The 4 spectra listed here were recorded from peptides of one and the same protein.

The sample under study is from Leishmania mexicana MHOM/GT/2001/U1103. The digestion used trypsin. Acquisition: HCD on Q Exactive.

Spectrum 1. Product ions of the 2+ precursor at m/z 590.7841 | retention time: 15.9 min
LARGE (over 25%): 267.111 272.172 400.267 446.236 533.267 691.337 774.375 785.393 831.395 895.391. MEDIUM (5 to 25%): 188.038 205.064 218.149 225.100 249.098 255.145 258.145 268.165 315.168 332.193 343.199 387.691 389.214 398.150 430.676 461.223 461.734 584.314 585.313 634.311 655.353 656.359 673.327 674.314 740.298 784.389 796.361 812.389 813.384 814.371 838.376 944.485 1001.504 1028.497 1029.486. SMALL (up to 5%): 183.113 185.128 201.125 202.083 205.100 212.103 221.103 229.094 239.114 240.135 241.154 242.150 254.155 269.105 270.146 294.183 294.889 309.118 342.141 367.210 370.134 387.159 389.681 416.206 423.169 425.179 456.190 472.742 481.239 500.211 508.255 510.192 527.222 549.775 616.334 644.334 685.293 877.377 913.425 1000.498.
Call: TALGM(+15.99)GTSGGNAK
Conf.: confident
Explained peaks: 201.125 = y2-NH3, 202.083 = SGG internal, 218.149 = y2, 229.094 = GGN internal, 242.150 = ALG internal, 268.165 = b3-H2O, 315.168 = y3-NH3, 332.193 = y3, 343.199 = b4, 389.214 = y4, 446.236 = y5, 533.267 = y6, 634.311 = y7, 673.327 = y8-H2O, 674.314 = y8-NH3, 691.337 = y8, 774.375 = y9-CH4SO, 831.395 = y10-CH4SO, 838.376 = y9, 877.377 = y10-H2O, 895.391 = y10, 944.485 = y11-CH4SO

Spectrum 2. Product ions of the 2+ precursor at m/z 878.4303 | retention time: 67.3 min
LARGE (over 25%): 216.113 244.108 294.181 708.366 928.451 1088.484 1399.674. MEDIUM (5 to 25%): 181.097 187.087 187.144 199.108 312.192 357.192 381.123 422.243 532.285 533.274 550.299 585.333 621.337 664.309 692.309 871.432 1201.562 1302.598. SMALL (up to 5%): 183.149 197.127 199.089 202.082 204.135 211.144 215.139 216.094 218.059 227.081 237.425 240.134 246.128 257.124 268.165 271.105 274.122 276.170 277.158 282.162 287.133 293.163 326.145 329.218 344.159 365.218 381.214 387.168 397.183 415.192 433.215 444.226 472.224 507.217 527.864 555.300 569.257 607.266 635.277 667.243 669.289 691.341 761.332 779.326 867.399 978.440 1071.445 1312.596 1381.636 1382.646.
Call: GWLPTLC(+57.02)GYSAQGAFK
Conf.: confident
Explained peaks: 181.097 = PT-H2O internal, 183.149 = LP-CO internal, 187.144 = TL-CO internal, 197.127 = TL-H2O internal, 199.108 = PT internal, 211.144 = LP internal, 215.139 = TL internal, 216.113 = a2, 218.059 = C(+57.02)G internal, 244.108 = b2, 246.128 = LC(+57.02)-CO internal, 257.124 = AQG internal, 274.122 = LC(+57.02) internal, 276.170 = y2-H2O, 277.158 = y2-NH3, 287.133 = SAQ internal, 294.181 = y2, 312.192 = LPT internal, 344.159 = SAQG internal, 357.192 = b3, 365.218 = y3, 381.123 = C(+57.02)GY internal, 422.243 = y4, 472.224 = PTLC(+57.02) internal, 533.274 = y5-NH3, 550.299 = y5, 555.300 = b5, 621.337 = y6, 691.341 = y7-NH3, 692.309 = PTLC(+57.02)GY internal, 708.366 = y7, 871.432 = y8, 928.451 = y9, 1071.445 = y10-NH3, 1088.484 = y10, 1201.562 = y11, 1382.646 = y13-NH3, 1399.674 = y13

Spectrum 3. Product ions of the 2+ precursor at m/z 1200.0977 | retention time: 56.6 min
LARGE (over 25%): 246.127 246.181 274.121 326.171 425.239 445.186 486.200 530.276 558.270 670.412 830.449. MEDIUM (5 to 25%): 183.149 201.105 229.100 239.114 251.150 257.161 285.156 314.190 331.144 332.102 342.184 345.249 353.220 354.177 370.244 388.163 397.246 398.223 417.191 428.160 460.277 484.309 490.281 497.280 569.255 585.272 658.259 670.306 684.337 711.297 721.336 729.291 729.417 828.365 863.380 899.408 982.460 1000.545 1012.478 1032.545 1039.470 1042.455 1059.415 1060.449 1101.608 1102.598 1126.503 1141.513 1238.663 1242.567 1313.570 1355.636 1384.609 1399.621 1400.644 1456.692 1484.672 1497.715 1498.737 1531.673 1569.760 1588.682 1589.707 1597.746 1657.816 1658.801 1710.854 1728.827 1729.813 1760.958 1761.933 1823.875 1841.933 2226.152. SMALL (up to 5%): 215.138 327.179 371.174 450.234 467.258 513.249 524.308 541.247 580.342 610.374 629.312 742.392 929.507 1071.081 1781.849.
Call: C(+57.02)IGGGILAC(+57.02)GTTHTAVC(+57.02)PLDVVK
Conf.: confident
Explained peaks: 246.127 = a2, 246.181 = y2, 274.121 = b2, 285.156 = IGGG internal, 326.171 = PLD internal, 331.144 = b3, 345.249 = y3, 371.174 = C(+57.02)PL internal, 388.163 = b4, 417.191 = a5, 425.239 = PLDV internal, 445.186 = b5, 460.277 = y4, 486.200 = C(+57.02)PLD internal, 524.308 = PLDVV internal, 530.276 = a6, 558.270 = b6, 670.412 = y6, 742.392 = b8, 830.449 = y7, 929.507 = y8, 1000.545 = y9, 1101.608 = y10, 1238.663 = y11, 1399.621 = b14, 1569.760 = b16, 1657.816 = y15, 1710.854 = y16-H2O, 1728.827 = y16, 1729.813 = b17, 1841.933 = y17

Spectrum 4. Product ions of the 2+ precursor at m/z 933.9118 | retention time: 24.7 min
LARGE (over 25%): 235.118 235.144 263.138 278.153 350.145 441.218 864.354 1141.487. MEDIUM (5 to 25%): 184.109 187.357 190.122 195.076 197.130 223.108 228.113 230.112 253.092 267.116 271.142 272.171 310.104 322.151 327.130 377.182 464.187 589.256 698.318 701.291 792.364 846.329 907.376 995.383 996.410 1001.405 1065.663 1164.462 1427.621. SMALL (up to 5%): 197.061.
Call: YVNPDHPHDTSYYMK
Conf.: confident
Explained peaks: 235.118 = HP internal, 235.144 = a2, 253.092 = DH internal, 263.138 = b2, 278.153 = y2, 327.130 = NPD internal, 350.145 = PDH internal, 377.182 = b3, 441.218 = y3, 464.187 = NPDH internal, 589.256 = b5, 701.291 = PHDTSY internal, 792.364 = y6, 907.376 = y7, 1141.487 = y9

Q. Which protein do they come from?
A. Mitochondrial phosphate transporter (LMXM_34_4430, E9B6X2).

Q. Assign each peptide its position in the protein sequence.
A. YVNPDHPHDTSYYMK (12-26), CIGGGILACGTTHTAVCPLDVVK (27-49), GWLPTLCGYSAQGAFK (83-98), TALGMGTSGGNAK (304-316).

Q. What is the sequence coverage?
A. Together they cover 67 out of 317 residues (21%).